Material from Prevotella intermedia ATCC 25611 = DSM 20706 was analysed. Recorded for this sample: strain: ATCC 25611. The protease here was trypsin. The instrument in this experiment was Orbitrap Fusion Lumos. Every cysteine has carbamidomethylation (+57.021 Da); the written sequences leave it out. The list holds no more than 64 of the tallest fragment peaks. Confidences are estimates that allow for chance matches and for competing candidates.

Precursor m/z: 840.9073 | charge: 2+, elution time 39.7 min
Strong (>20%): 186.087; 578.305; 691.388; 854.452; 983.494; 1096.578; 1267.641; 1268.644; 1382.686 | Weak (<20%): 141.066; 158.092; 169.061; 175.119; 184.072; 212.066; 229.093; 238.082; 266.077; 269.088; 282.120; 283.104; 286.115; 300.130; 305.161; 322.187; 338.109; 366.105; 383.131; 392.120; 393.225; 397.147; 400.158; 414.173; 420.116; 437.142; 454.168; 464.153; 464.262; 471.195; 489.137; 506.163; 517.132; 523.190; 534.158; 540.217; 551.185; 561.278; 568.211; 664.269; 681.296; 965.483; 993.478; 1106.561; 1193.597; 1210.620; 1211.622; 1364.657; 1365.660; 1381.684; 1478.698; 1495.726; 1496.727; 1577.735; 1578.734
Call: NANNGNIEYINAAFR
Certainty: near certain
Modifications: none
Chemical formula: C72H109N23O24
Mass error: -0.9 ppm
Explained intensity: 83%
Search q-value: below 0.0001
Order not shown by the fragments: N1-A2
Ions assigned: 158.092 (a2), 169.061 (b2-NH3), 175.119 (y1), 186.087 (b2), 229.093 (internal NN), 282.120 (b3-H2O), 283.104 (b3-NH3), 286.115 (internal NNG), 300.130 (b3), 305.161 (y2-NH3), 322.187 (y2), 393.225 (y3), 397.147 (b4-NH3), 400.158 (internal NNGN), 414.173 (b4), 454.168 (b5-NH3), 464.262 (y4), 471.195 (b5), 561.278 (y5-NH3), 568.211 (b6-NH3), 578.305 (y5), 681.296 (b7-NH3), 691.388 (y6), 854.452 (y7), 965.483 (y8-H2O), 983.494 (y8), 1096.578 (y9), 1193.597 (y10-NH3), 1210.620 (y10), 1211.622 (y10 isotope), 1267.641 (y11), 1268.644 (y11 isotope), 1364.657 (y12-NH3), 1365.660 (y12-NH3 isotope), 1381.684 (y12), 1382.686 (y12 isotope), 1478.698 (y13-NH3), 1495.726 (y13), 1496.727 (y13 isotope)